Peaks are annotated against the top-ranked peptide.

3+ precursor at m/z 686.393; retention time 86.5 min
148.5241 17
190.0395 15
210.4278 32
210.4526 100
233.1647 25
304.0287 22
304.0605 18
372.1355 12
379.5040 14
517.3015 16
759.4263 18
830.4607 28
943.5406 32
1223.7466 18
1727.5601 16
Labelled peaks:
a_2	233.16
y_4	517.30
y_6	759.43
y_7	830.46
y_8	943.54
Match: FLEQQNKILLAELEQLK (very likely, 90%)
Mods: none; Chemical formula: C94H157N23O28; Order taken from the database: F1-L9, E12-L13, E14-K17

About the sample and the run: Protein digestion was performed with trypsin. Measured on Q Exactive HF.